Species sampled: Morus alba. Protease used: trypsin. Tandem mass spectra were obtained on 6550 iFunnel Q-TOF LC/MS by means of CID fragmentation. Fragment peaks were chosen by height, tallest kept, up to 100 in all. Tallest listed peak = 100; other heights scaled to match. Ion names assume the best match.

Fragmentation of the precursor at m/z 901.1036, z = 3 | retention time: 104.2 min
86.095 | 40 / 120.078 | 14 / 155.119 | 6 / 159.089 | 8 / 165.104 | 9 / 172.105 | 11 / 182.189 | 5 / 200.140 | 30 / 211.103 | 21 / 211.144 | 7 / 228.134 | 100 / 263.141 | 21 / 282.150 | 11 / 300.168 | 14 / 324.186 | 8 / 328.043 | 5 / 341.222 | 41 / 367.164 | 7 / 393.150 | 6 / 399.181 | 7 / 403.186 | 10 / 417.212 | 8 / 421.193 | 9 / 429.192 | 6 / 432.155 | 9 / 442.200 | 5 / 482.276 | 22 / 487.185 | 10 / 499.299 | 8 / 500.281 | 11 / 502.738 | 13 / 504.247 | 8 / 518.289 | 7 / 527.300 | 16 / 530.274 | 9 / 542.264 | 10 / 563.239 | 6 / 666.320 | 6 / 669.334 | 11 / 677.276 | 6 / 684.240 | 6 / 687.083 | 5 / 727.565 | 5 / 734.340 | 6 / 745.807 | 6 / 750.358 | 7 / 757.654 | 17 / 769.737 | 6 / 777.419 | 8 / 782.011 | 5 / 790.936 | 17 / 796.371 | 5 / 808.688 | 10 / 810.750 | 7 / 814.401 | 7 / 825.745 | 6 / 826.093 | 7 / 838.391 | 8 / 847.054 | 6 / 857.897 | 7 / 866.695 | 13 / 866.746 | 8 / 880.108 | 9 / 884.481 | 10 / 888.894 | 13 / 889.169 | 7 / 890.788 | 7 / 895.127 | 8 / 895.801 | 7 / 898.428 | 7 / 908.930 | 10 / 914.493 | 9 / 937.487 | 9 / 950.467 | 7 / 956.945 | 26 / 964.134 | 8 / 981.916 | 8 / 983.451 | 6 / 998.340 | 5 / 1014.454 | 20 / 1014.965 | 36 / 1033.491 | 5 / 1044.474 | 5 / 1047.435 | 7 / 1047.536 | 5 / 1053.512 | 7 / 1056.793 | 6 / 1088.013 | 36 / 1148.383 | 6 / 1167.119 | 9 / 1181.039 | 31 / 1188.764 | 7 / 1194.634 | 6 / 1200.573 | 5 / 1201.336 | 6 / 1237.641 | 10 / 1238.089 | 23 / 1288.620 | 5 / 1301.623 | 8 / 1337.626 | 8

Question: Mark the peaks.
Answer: y3 +NQR = 417.212 | y5 +FW = 750.358 | y7 +SI = 950.467 | y9 +SY = 1200.573 | y10 +H = 1337.626 | y10²⁺ = 669.334 | y13²⁺ +TEF = 857.897 | y15²⁺ +PT = 956.945 | y16²⁺ +D = 1014.454 | y17²⁺ +F = 1088.013 | y18²⁺ +W = 1181.039 | b2 +LN = 228.134 | b3 +L = 341.222 | b4 +W = 527.300 | y11-NH3²⁺ = 734.340 | b2-NH3 = 211.103 | b3-NH3 = 324.186 | a2 = 200.140 | a4 = 499.299 | internal PTTE = 429.192 | immonium L/I = 86.095 | immonium F = 120.078 | immonium W = 159.089 | y16²⁺+i = 1014.965

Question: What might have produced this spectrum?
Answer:
1. LNLWFDPTTEFHSYSIFWNQR	confident

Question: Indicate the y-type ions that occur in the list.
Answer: y3, y5, y7, y9, y10, y13, y15, y16, y17 and y18.

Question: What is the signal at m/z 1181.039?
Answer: The annotation at m/z 1181.039 is y18²⁺, which stands for the last 18 residues (WFDPTTEFHSYSIFWNQR), charge 2+.

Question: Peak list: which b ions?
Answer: b2, b3 and b4.